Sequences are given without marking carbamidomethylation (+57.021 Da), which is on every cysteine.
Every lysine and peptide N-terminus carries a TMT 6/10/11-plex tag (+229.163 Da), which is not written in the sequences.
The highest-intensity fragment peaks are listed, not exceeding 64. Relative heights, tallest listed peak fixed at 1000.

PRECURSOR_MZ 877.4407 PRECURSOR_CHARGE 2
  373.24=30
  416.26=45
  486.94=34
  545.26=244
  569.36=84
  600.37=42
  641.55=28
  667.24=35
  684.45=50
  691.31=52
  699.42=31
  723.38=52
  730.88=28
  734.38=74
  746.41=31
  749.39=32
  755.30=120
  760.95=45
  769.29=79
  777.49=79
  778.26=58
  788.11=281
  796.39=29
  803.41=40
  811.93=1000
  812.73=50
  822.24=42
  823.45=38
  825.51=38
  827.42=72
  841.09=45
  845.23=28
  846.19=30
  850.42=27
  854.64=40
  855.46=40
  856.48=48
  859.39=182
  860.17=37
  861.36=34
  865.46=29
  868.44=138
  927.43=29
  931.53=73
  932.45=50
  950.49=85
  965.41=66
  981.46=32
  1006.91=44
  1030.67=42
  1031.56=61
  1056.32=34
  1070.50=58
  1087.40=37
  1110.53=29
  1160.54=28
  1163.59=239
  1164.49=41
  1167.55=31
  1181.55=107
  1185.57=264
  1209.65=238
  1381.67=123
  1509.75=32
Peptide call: GEEPGQDQDPVQLL
Certainty: confident, 99%
Could also be: n/a
Mods: only the fixed ones; Chemical formula: C72[13C]4H121N18[15N]O28; Theoretical neutral mass: 1752.8733 Da; Precursor mass error: -3.7 ppm; Share of listed intensity explained: 28%; Backbone bonds with an ion: 8 of 13; Observed mass: 1752.867 Da; Peptide ends: one end was not made by the enzyme; Residues the ladder does not order: G1-E2, P4-G5, D7-Q8, P10-V11
Matched peaks:
y3	373.24
y5	569.36
y6	684.45
y8	927.43
y11	1209.65
b2	416.26
b3	545.26
b5	699.42
b6	827.42
b8	1070.50
b9	1185.57
b11	1381.67
b12	1509.75
b9-18	1167.55
prec-18^2	868.44

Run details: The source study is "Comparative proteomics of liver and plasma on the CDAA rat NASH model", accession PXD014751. In terms of species, the sample is from Rattus norvegicus. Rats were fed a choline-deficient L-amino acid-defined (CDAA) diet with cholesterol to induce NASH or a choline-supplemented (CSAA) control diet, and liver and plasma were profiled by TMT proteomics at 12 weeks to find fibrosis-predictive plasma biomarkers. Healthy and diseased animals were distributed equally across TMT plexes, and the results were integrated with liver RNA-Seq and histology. The sample: strain: Han Wistar (RjHan:WI); time: 12 weeks on diet; diet: CDAA and CSAA animals mixed in one TMT plex. Proteolysis: trypsin. Recorded with CID fragmentation (instrument: Orbitrap Fusion Lumos). Fragments were measured at unit resolution, so match them within 0.5 m/z.